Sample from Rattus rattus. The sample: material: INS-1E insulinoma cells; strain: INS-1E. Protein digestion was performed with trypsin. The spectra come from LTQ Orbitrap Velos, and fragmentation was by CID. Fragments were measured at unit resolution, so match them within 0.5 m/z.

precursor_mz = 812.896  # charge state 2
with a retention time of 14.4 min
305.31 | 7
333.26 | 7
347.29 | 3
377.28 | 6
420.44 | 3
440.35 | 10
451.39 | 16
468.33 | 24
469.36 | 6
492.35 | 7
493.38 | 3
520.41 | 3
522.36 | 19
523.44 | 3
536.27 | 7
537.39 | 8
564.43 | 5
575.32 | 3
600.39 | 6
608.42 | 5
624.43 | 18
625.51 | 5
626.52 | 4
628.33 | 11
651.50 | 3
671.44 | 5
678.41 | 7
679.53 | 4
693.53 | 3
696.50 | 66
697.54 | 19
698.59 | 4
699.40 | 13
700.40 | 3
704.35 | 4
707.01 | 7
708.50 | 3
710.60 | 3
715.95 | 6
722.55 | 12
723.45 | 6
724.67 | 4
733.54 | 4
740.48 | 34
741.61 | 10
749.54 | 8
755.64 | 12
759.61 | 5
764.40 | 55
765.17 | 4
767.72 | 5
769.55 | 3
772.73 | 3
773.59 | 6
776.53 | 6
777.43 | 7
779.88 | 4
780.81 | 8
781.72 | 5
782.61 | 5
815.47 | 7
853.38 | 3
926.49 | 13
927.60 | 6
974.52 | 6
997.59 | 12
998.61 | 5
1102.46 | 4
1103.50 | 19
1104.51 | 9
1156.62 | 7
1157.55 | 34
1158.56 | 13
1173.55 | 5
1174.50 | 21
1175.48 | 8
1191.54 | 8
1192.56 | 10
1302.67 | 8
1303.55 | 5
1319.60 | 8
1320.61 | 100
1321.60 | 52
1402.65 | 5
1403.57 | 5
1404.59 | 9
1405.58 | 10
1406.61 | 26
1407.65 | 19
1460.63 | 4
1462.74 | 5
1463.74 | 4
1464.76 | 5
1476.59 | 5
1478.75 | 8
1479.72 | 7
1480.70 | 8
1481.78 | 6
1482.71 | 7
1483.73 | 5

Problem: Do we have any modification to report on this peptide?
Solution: Yes, as follows: an iTRAQ 8-plex tag on the N-terminus, carbamidomethylation on C2, carbamidomethylation on C5 and an iTRAQ 8-plex tag on K8.

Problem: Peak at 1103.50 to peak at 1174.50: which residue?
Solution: The gap is 71.00, which matches alanine (A), residue mass 71.04.

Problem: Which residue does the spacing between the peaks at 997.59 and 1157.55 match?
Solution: The two peaks differ by 159.96; this matches cysteine (C) with carbamidomethylation, residue mass 160.03.

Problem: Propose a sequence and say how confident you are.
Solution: (itraq8)-YC(cam)ADC(cam)EAK(itraq8) - confident, 98%

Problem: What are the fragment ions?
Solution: y1 at 451.39, y2 at 522.36, y3 at 651.50, y5 at 926.49, y6 at 997.59, y7 at 1157.55, b1 at 468.33, b2 at 628.33, b3 at 699.40, b5 at 974.52, b6 at 1103.50, b7 at 1174.50, a1 at 440.35, a2 at 600.39, a3 at 671.44, b1 13C at 469.36, y2 13C at 523.44, b3 13C at 700.40, y5 13C at 927.60, y6 13C at 998.61, b6 13C at 1104.51, y7 13C at 1158.56, b7 13C at 1175.48